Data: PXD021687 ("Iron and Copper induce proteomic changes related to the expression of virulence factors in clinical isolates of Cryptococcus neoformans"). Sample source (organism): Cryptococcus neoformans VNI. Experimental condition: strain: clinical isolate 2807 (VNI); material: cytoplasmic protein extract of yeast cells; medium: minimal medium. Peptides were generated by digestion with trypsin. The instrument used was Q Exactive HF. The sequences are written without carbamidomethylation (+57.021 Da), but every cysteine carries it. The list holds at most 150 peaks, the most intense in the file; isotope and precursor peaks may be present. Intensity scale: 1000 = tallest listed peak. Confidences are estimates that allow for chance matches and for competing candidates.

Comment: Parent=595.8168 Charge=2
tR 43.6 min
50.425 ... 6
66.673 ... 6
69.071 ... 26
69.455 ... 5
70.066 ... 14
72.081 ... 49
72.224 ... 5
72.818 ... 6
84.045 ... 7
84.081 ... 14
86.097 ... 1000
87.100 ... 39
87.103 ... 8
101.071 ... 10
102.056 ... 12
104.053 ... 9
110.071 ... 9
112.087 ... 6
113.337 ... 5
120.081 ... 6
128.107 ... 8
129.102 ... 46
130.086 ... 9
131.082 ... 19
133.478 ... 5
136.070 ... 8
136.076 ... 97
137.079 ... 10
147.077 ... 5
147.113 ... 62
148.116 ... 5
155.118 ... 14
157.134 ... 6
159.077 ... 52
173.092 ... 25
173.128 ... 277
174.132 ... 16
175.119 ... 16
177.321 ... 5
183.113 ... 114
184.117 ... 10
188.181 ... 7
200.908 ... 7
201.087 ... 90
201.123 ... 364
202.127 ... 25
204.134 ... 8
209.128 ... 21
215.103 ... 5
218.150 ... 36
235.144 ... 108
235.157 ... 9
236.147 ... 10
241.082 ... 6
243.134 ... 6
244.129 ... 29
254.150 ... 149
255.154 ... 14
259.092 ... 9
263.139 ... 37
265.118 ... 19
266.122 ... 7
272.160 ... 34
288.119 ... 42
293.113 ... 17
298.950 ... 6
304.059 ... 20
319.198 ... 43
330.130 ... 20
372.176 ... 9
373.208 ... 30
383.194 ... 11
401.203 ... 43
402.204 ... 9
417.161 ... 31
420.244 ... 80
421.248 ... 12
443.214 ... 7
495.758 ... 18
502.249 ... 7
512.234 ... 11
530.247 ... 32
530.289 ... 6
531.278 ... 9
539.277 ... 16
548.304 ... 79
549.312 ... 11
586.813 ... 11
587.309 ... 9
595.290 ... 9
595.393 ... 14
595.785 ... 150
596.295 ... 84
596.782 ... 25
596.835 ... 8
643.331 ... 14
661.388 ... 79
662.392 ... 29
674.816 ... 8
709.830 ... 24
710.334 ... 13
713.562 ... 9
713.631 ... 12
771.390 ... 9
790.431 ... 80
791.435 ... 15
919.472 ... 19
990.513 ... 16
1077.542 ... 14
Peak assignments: 147.113 (y1); 218.150 (y2); 319.198 (y3); 420.244 (y4); 548.304 (y5); 661.388 (y6); 790.431 (y7); 919.472 (y8); 990.513 (y9); 495.758 (y9^2); 1077.542 (y10); 539.277 (y10^2); 201.123 (b2); 272.160 (b3); 401.203 (b4); 530.247 (b5); 643.331 (b6); 771.390 (b7); 129.102 (y1-18); 130.086 (y1-17); 530.289 (y5-18); 531.278 (y5-17); 183.113 (b2-18); 254.150 (b3-18); 383.194 (b4-18); 512.234 (b5-18); 173.128 (a2); 373.208 (a4); 502.249 (a5); 586.813 (prec-18^2); 131.082 (internal SA-28); 159.077 (internal SA); 173.092 (internal TA); 201.087 (internal AE); 241.082 (internal EE-18); 243.134 (internal EL); 259.092 (internal EE); 288.119 (internal SAE); 330.130 (internal AEE); 372.176 (internal EEL); 417.161 (internal SAEE); 443.214 (internal AEEL); 84.045 (immonium E-18); 84.081 (immonium K-17); 86.097 (immonium L/I); 101.071 (immonium Q); 102.056 (immonium E); 87.100 (immonium L/I 13C); 148.116 (y1 13C); 174.132 (a2 13C); 184.117 (b2-18 13C); 202.127 (b2 13C); 255.154 (b3-18 13C); 402.204 (b4 13C); 421.248 (y4 13C); 549.312 (y5 13C); 587.309 (prec-18^2 13C); 662.392 (y6 13C); 791.435 (y7 13C)
Assignment: ISAEELQTTAK, probability 99%
Modified residues: none
Calculated monoisotopic mass: 1189.6190 Da
Precursor error: +0.0 ppm
Protein: 5-methyltetrahydropteroyltriglutamate--homocysteine S-methyltransferase (CNAG_01890, J9VXF1)
Protein positions: 30-40
Order taken from the database: none